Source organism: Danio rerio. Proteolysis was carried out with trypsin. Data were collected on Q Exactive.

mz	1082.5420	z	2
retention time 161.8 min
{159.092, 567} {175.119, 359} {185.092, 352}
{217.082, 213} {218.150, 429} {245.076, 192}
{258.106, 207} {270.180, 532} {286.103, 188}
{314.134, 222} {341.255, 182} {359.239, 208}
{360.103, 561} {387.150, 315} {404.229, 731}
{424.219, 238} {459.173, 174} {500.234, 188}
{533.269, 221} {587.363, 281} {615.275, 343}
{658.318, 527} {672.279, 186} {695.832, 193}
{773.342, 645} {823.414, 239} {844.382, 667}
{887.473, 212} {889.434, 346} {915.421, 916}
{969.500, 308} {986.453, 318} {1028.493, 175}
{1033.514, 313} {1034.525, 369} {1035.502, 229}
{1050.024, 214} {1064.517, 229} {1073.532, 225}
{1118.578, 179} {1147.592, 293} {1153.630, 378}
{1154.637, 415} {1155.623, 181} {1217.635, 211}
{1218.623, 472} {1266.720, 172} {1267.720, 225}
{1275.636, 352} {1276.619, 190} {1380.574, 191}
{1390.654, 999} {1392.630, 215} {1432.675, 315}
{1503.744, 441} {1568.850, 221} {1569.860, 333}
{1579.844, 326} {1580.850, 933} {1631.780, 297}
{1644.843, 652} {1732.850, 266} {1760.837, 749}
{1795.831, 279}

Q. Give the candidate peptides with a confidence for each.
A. {"VGLVFTDGRSQDDIQEWAK": "near certain, 99%"}

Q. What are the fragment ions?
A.
- b(13)+, 1390.654
- b(16)+, 1760.837
- y(3)+, 404.229
- imm W, 159.092
- b(3)+, 270.180
- b(14)+, 1503.744
- y(2)+, 218.150
- b(12)+, 1275.636
- y(7)+, 889.434
- y(8)-H2O+, 986.453
- y(12)+, 1432.675
- b(15)+, 1631.780
- y(15)+, 1795.831
- a(16)+, 1732.850
- precursor-H2O++, 1073.532
- y(4)+, 533.269
- b(13)++, 695.832

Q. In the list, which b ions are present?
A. b3, b12, b13, b14, b15 and b16.

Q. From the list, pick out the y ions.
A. y2, y3, y4, y7, y12 and y15.

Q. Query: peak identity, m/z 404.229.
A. m/z 404.229 is labelled y(3)+, which refers to the last 3 residues (WAK), charge 1+.